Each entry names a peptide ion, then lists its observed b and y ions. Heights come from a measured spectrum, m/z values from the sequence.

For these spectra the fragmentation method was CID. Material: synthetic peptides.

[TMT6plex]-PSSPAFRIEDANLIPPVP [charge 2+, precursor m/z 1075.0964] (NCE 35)
```text
409.2445,32 [y4+]
665.3536,6 [b10++]
757.8937,10 [b12++]
814.4357,31 [b13++]
816.4453,1 [b6+]
870.9777,100 [b14++]
919.5042,10 [b15++]
968.0305,2 [b16++]
1017.5647,46 [b17++]
1214.6731,2 [b9+]
1329.7001,8 [b10+]
1400.7372,1 [b11+]
1627.8641,3 [b13+]
1648.9058,1 [y15+]
1740.9482,72 [b14+]
```

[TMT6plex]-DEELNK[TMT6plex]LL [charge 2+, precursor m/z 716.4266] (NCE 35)
```text
345.1971,25 [b1+]
474.2397,20 [b2+]
479.8104,1 [y6++]
544.3317,1 [y7++]
594.3373,100 [b6++]
602.4438,12 [y3+]
603.2823,47 [b3+]
650.8793,79 [b7++]
829.5709,24 [y5+]
830.4093,16 [b5+]
958.6135,18 [y6+]
1087.6560,20 [y7+]
```

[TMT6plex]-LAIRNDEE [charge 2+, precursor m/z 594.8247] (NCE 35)
```text
342.2419,6 [b4++]
343.2543,4 [b1+]
399.2634,5 [b5++]
414.2914,8 [b2+]
456.7769,100 [b6++]
506.1729,2 [y4+]
521.2982,26 [b7++]
527.3754,10 [b3+]
662.2740,2 [y5+]
683.4766,2 [b4+]
775.3581,3 [y6+]
846.3952,9 [y7+]
1041.5890,1 [b7+]
```

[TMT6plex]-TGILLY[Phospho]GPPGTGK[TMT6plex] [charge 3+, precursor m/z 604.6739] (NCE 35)
```text
331.2179,2 [b1+]
344.7132,9 [y5++]
376.2757,64 [y1+]
388.2393,2 [b2+]
393.2396,100 [y6++]
421.7503,32 [y7++]
433.2972,41 [y2+]
501.3234,7 [b3+]
534.3448,47 [y3+]
543.2651,24 [y8++]
591.3663,24 [y4+]
614.4075,16 [b4+]
656.3492,4 [y10++]
688.4191,21 [y5+]
712.8912,2 [y11++]
727.4915,33 [b5+]
741.4020,2 [y12++]
785.4719,4 [y6+]
842.4933,7 [y7+]
970.5212,48 [b6+]
1027.5427,94 [b7+]
1124.5955,4 [b8+]
```

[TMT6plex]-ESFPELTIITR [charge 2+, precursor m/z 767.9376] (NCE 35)
```text
276.1666,1 [y2+]
358.7369,2 [y6++]
359.2128,23 [b1+]
389.2507,3 [y3+]
423.2582,5 [y7++]
446.2448,26 [b2+]
502.3347,4 [y4+]
593.3132,47 [b3+]
603.3824,6 [y5+]
690.3660,3 [b4+]
716.4665,44 [y6+]
819.4086,46 [b5+]
845.5091,4 [y7+]
932.4927,15 [b6+]
942.5618,100 [y8+]
1033.5403,22 [b7+]
1089.6302,28 [y9+]
1146.6244,18 [b8+]
1176.6624,56 [y10+]
1259.7085,14 [b9+]
1360.7561,11 [b10+]
```

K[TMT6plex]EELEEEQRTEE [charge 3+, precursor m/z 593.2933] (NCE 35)
```text
277.1030,2 [y2+]
365.2209,2 [b4++]
378.1507,4 [y3+]
429.7422,6 [b5++]
460.7014,2 [y7++]
487.3078,3 [b2+]
494.2634,9 [b6++]
525.2227,3 [y8++]
534.2518,7 [y4+]
558.7847,14 [b7++]
581.7648,3 [y9++]
616.3503,4 [b3+]
622.8140,12 [b8++]
646.2861,2 [y10++]
662.3104,6 [y5+]
700.8646,24 [b9++]
729.4344,4 [b4+]
751.3884,37 [b10++]
791.3530,3 [y6+]
815.9097,100 [b11++]
858.4770,3 [b5+]
920.3956,3 [y7+]
```

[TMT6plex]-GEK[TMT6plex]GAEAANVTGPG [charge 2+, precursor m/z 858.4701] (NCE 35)
```text
331.1612,2 [y4+]
430.2296,1 [y5+]
544.2725,1 [y6+]
551.3188,8 [b7++]
586.8374,14 [b8++]
615.3097,2 [y7+]
643.8589,95 [b9++]
650.8566,2 [y12++]
686.3468,3 [y8+]
693.3931,100 [b10++]
743.9169,85 [b11++]
772.4277,96 [b12++]
773.4922,15 [b3+]
815.3893,2 [y9+]
820.9540,12 [b13++]
830.5136,2 [b4+]
901.5507,3 [b5+]
1030.5934,8 [b6+]
1101.6305,5 [b7+]
1172.6676,6 [b8+]
1286.7104,6 [b9+]
1385.7789,8 [b10+]
1486.8265,2 [b11+]
1543.8480,3 [b12+]
```

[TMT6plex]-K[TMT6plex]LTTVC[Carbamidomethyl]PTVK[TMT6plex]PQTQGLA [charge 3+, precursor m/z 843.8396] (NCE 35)
```text
401.2836,3 [b3++]
451.8074,7 [b4++]
489.2667,1 [y5+]
501.3416,9 [b5++]
536.3217,2 [y8++]
581.3569,17 [b6++]
587.4281,2 [b1+]
680.4072,9 [b8++]
684.9061,4 [y11++]
700.5121,3 [b2+]
714.3781,23 [y7+]
729.9413,6 [b9++]
764.9214,3 [y12++]
801.5599,3 [b3+]
814.4556,57 [y13++]
902.6075,2 [b4+]
908.5703,100 [b10++]
1001.6760,7 [b5+]
1021.1260,7 [b12++]
1071.6360,16 [y8+]
1135.6791,2 [b14++]
1161.7065,6 [b6+]
1164.1898,3 [b15++]
1170.7043,2 [y9+]
1271.7521,1 [y10+]
1368.8048,8 [y11+]
1458.8755,2 [b9+]
1528.8354,3 [y12+]
```

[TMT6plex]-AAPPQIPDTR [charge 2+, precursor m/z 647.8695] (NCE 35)
```text
276.1666,69 [y2+]
301.2073,15 [b1+]
372.2444,27 [b2+]
462.2509,2 [y8++]
469.2972,2 [b3+]
488.2463,6 [y4+]
601.3304,1 [y5+]
694.4086,7 [b5+]
807.4926,22 [b6+]
826.4418,5 [y7+]
923.4945,47 [y8+]
994.5316,12 [y9+]
1019.5723,100 [b8+]
1120.6200,2 [b9+]
```

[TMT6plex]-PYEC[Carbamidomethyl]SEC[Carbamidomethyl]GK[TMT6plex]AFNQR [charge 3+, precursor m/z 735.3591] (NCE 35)
```text
303.1775,3 [y2+]
417.2205,4 [y3+]
490.2863,15 [b2+]
496.7956,4 [y6++]
525.3063,16 [y7++]
564.2889,14 [y4+]
605.3217,52 [y8++]
619.3289,47 [b3+]
635.3260,23 [y5+]
669.8430,13 [y9++]
713.3589,38 [y10++]
779.3596,15 [b4+]
785.3757,67 [b9++]
793.3743,74 [y11++]
820.8943,62 [b10++]
857.8956,33 [y12++]
866.3916,12 [b5+]
894.4285,45 [b11++]
939.4272,34 [y13++]
951.4500,29 [b12++]
992.5839,5 [y6+]
995.4341,43 [b6+]
1015.4792,100 [b13++]
1049.6053,6 [y7+]
1155.4648,8 [b7+]
1209.6360,6 [y8+]
1212.4863,3 [b8+]
1338.6786,2 [y9+]
1425.7106,1 [y10+]
1585.7412,2 [y11+]
1877.8472,1 [y13+]
```

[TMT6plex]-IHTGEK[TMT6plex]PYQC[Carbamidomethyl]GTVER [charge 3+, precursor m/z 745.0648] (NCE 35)
```text
304.1616,2 [y2+]
343.2543,21 [b1+]
403.2299,2 [y3+]
480.3132,13 [b2+]
504.2776,3 [y4+]
555.2559,3 [y9++]
561.2991,7 [y5+]
562.8450,60 [b6++]
581.3608,8 [b3+]
611.3714,8 [b7++]
638.3823,17 [b4+]
692.9031,51 [b8++]
721.3298,12 [y6+]
733.8848,29 [y10++]
756.9324,8 [b9++]
767.4249,16 [b5+]
798.4061,1 [y11++]
826.9168,16 [y12++]
836.9477,3 [b10++]
849.3883,5 [y7+]
865.4584,6 [b11++]
877.4407,30 [y13++]
915.9823,9 [b12++]
945.9701,100 [y14++]
965.5165,11 [b13++]
1012.4517,3 [y8+]
1030.0377,43 [b14++]
1109.5044,30 [y9+]
1124.6829,3 [b6+]
1466.7623,2 [y10+]
```

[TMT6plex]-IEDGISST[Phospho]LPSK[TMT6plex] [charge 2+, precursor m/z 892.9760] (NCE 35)
```text
376.2757,3 [y1+]
472.2969,1 [b2+]
560.3605,13 [y3+]
587.3238,12 [b3+]
644.3453,1 [b4+]
673.4446,10 [y4+]
757.4293,4 [b5+]
844.4614,100 [b6+]
854.4586,2 [y5+]
931.4934,1 [b7+]
1028.5227,1 [y7+]
1198.6282,5 [y9+]
```